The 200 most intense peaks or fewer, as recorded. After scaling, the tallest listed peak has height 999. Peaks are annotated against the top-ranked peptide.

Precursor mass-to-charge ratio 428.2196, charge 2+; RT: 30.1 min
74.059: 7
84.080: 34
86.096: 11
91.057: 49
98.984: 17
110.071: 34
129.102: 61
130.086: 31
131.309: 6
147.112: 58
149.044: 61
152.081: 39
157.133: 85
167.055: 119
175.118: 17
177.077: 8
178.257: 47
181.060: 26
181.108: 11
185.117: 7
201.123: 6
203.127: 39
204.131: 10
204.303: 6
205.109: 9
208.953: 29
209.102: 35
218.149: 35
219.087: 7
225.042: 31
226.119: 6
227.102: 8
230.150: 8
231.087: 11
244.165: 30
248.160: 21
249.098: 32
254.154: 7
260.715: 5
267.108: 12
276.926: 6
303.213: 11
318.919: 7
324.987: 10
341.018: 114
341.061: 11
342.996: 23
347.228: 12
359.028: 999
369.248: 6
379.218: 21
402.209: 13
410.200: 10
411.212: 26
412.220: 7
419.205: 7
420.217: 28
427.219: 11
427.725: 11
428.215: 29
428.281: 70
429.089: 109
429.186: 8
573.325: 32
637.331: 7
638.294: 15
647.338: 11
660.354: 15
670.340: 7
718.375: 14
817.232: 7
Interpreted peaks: y1 +K at 147.112; y2 +A at 218.149; y6 at 647.338; y7 +A at 718.375; b2 +HA at 209.102; b6 at 638.294; y1-H2O at 129.102; y1-NH3 at 130.086; y2-NH3 at 201.123; a2 at 181.108; imm(K-NH3) at 84.080; imm(L/I) at 86.096; imm(H) at 110.071
Top candidate: HASINDAK
Estimated confidence: 90%
Modified residues: none | Error: +0.0 ppm | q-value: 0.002 | Residues whose order the peaks leave open: S3-D6

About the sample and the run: Experimental condition: organism: Saccharomyces cerevisiae. The proteins were cleaved with trypsin. Fragmentation method: HCD.